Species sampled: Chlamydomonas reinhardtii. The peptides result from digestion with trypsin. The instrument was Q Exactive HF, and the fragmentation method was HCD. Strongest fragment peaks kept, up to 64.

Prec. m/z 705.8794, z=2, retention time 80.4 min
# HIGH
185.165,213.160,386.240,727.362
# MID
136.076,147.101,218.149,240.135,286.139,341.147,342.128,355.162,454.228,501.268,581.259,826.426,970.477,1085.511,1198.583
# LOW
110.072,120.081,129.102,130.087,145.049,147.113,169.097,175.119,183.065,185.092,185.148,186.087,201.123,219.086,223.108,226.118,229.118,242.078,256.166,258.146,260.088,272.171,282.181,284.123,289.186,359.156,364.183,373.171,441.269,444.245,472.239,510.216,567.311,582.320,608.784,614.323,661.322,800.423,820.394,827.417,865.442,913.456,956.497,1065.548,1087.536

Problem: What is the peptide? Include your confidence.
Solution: LVIDGSVPEDPAAK
Probability correct: 99%

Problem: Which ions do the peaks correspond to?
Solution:
y1: 147.113
y2: 218.149
y3: 289.186
y4: 386.240
y5: 501.268
y7: 727.362
y7++: 364.183
y8: 826.426
y9: 913.456
y10: 970.477
y11: 1085.511
y12: 1198.583
b2: 213.160
b4: 441.269
y1-H2O: 129.102
y1-NH3: 130.087
y2-NH3: 201.123
b6-H2O: 567.311
a2: 185.165
int(PA): 169.097
int(ID): 229.118
int(PAA): 240.135
int(DGS-H2O): 242.078
int(DGS): 260.088
int(DPA): 284.123
int(IDG): 286.139
int(PED): 342.128
int(DPAA): 355.162
int(DGSV): 359.156
int(IDGS): 373.171
int(PEDPA): 510.216
int(PEDPAA): 581.259